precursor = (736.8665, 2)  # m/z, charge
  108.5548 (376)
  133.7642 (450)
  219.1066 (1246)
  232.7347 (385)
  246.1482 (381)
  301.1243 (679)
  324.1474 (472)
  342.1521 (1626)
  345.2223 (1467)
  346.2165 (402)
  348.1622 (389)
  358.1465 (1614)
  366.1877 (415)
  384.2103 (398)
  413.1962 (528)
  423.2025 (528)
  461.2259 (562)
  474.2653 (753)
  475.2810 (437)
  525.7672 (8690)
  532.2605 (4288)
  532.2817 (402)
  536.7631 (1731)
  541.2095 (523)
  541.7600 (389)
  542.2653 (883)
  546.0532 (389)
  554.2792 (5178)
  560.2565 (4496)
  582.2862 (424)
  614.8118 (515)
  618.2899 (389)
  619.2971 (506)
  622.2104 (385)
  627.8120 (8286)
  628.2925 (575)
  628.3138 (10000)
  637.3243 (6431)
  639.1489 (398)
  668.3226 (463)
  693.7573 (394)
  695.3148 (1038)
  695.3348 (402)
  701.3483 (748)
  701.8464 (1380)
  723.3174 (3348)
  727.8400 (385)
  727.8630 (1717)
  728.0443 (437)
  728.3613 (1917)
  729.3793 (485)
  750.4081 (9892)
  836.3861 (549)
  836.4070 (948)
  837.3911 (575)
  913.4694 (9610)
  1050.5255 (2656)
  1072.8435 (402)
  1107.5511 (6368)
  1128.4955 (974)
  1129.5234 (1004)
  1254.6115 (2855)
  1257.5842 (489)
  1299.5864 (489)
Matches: no peptide assigned
Neutral mass: 1471.718 Da

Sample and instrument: The sample was obtained from Homo sapiens. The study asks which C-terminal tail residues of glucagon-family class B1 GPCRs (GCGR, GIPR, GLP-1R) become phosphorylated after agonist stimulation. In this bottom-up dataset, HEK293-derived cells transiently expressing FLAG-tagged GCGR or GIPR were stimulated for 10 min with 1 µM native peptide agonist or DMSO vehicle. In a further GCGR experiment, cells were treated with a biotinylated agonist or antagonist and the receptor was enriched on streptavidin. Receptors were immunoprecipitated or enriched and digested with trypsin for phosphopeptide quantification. Recorded for this sample: strain: FreeStyle 293-F; material: cells; treatment: GIP (1-42); dose: 1 µM; time: 10 min. Proteolysis was carried out with trypsin.